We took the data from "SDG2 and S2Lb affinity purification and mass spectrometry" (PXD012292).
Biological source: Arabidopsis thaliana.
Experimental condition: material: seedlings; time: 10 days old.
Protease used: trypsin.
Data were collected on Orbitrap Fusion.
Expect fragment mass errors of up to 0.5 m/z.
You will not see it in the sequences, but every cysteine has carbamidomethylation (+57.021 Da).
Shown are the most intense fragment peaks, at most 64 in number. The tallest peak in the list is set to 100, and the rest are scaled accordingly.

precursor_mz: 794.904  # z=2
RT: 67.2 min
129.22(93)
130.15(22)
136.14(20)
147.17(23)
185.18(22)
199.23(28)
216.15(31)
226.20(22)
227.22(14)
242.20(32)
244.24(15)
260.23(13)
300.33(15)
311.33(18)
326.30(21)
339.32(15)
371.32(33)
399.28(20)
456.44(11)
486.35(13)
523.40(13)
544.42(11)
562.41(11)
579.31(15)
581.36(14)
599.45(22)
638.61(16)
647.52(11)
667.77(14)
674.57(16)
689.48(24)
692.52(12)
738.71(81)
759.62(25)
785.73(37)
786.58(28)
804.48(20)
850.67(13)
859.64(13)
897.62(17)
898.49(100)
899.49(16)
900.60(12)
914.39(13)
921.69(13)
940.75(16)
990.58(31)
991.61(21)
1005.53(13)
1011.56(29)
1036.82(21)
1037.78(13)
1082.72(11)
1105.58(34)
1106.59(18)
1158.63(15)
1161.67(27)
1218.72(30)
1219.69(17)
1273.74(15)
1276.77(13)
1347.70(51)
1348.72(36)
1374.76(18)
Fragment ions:
m/z 147.17: y(1)
m/z 260.23: y(2)
m/z 689.48: y(5)
m/z 804.48: y(6)
m/z 990.58: y(7)
m/z 1105.58: y(8)
m/z 1218.72: y(9)
m/z 1347.70: y(10)
m/z 674.57: y(10)²⁺
m/z 738.71: y(11)²⁺
m/z 242.20: b(2)
m/z 371.32: b(3)
m/z 599.45: b(5)
m/z 129.22: y(1)-H2O
m/z 486.35: y(4)-NH3
m/z 581.36: b(5)-H2O
m/z 456.44: a(4)
m/z 785.73: prec-H2O²⁺
m/z 991.61: y(7)+i
m/z 1106.59: y(8)+i
m/z 1219.69: y(9)+i
m/z 1348.72: y(10)+i
Match: IKELDWDWDQLK
How sure: very strong
Next best: -
Elemental formula: C74H109N17O22 | Calculated mass: 1587.7933 Da | Backbone bonds with an ion: 9 of 11 | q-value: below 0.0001 | Precursor neutral mass: 1587.793 Da | Order not shown by the fragments: W8-Q10